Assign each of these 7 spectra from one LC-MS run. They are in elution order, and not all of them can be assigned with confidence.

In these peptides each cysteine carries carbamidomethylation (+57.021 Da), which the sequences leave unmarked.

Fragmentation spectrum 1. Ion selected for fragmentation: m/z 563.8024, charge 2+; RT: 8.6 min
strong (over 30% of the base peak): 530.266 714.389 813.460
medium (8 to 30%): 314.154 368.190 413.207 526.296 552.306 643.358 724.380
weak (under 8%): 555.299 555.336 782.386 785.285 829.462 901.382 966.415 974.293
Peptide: AGNAVALGSPNR
Assignment confidence: 90%
PTMs: none
Chemical formula: C46H79N17O16
Explained intensity: 71%
Assignments: y(7) = 714.389, y(5) = 530.266, y(8) = 813.460, b(5) = 413.207, y(6) = 643.358, precursor-NH3^2+ = 555.299

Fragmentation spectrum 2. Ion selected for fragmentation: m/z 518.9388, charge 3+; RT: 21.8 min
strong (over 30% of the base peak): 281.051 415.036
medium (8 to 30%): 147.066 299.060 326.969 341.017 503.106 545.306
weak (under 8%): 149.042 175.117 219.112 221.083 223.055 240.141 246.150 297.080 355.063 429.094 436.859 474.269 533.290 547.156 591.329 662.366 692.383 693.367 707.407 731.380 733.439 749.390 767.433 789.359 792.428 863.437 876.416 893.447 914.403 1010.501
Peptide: SRLSFASNFAEVAR
Assignment confidence: 90%
PTMs: none
Chemical formula: C68H107N21O21
Explained intensity: 13%
Assignments: y(5) = 545.306, y(4) = 474.269, b(8) = 863.437, b(5) = 591.329, y(6) = 692.383, b(7)-H2O = 731.380, b(7) = 749.390, b(6) = 662.366, y(8)-NH3 = 876.416, y(1) = 175.117, y(8) = 893.447, b(9) = 1010.501

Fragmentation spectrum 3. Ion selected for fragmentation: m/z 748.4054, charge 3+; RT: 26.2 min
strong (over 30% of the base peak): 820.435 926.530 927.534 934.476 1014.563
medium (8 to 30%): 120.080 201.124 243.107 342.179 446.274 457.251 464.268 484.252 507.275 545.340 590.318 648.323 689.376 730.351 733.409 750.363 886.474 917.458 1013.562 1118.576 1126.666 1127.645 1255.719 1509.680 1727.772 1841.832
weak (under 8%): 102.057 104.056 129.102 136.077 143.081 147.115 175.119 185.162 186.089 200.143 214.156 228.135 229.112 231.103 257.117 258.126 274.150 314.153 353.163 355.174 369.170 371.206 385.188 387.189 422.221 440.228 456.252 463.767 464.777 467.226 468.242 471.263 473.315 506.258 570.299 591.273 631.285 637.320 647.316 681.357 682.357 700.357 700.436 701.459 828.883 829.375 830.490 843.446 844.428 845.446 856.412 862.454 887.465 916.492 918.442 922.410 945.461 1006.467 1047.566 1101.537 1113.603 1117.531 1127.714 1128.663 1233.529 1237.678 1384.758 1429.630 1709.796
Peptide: AANQVYTIQQLSPEQVNIVK
Assignment confidence: 99%
PTMs: none
Chemical formula: C99H163N27O32
Explained intensity: 20%
Assignments: y(8) = 926.530, y(9) = 1013.562, b(5) = 484.252, b(7)-H2O = 730.351, y(10) = 1126.666, y(9)^2+ = 507.275, y(1)-H2O = 129.102, y(1) = 147.115, b(5)-NH3 = 467.226, y(11)-NH3 = 1237.678, b(4) = 385.188, y(4) = 473.315, b(6) = 647.316, b(8)-NH3 = 844.428, b(8)-H2O = 843.446, y(8)^2+ = 463.767, y(6) = 700.436, imm(Y) = 136.077, b(2) = 143.081, imm(E) = 102.057

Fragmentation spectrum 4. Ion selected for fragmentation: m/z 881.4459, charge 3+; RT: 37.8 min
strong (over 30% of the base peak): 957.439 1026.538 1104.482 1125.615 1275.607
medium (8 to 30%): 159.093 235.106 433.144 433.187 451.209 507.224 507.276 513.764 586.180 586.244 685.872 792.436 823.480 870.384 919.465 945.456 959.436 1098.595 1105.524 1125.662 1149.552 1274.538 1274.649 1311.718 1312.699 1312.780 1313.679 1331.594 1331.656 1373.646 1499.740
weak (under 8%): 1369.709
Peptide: ARAPVVGGNFGVWGGLFSTFDCTVK
Assignment confidence: 60%
Assignments: b(12) = 1125.615, y(8) = 957.439, y(9) = 1104.482, b(11) = 1026.538, y(12) = 1331.656, b(13) = 1311.718, imm(W) = 159.093, FS internal = 235.106, y(17)-NH3^2+ = 959.436

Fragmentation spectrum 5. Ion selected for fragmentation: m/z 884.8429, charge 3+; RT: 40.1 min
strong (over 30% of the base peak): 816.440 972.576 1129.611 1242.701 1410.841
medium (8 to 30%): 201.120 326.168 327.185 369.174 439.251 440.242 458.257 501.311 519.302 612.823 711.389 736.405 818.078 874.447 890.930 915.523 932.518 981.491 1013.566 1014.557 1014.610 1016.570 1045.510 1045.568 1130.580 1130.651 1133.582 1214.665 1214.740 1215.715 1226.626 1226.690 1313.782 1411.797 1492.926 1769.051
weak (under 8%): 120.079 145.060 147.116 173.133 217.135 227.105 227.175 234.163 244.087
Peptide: KSTTLGDLVVDIPVELPLSLSSIQK
Assignment confidence: 90%
PTMs: none
Chemical formula: C119H206N28O39
Explained intensity: 39%
Assignments: b(12) = 1242.701, b(11) = 1129.611, y(9) = 972.576, y(13) = 1410.841, b(8) = 816.440, b(9) = 915.523, b(9)^2+ = 458.257, b(14)-NH3^2+ = 711.389, y(12) = 1313.782

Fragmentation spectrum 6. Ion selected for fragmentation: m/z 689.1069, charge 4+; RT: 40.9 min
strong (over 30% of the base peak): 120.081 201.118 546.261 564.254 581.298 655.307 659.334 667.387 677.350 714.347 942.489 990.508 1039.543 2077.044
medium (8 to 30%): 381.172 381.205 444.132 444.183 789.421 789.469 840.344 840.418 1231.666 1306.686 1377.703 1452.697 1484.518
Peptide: EVTSFIPPVAGMFFTVTFDASKHPK
Assignment confidence: 60%
Assignments: y(19) = 2077.044, b(6)-H2O = 659.334, y(18)^2+ = 990.508, imm(F) = 120.081, b(5)-H2O = 546.261, y(6) = 667.387, b(6) = 677.350, y(12) = 1377.703

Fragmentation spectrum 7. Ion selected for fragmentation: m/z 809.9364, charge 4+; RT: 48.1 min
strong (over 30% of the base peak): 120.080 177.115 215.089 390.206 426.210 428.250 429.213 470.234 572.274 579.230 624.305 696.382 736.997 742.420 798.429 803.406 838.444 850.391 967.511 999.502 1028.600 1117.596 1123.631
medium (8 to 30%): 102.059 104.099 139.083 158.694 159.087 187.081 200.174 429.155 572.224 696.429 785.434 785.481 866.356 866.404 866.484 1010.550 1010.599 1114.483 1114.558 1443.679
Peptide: TAKDNVLIATLVPAAETLLSTFTNQAYGSAR
Assignment confidence: 60%
Assignments: imm(F) = 120.080, y(4) = 390.206, b(8)^2+ = 428.250, y(6) = 624.305, y(19)^2+ = 999.502, b(7) = 742.420, b(11)-NH3 = 1123.631, y(8) = 866.404, b(10)-NH3 = 1010.550

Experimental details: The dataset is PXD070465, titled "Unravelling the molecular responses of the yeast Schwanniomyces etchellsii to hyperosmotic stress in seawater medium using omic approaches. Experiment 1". Cells lysed, protein cleaned on 1D SDS-PAGE gel, trypsin digestion; nanoLC C18, 45 min gradient, TripleTOF 6600plus in SWATH mode, spectral library from gel slices. Sample details: organism: Schwanniomyces etchellsii; strain: CECT 11406; material: yeast cells. Cleaved with trypsin. The measurements were made on TripleTOF 6600+.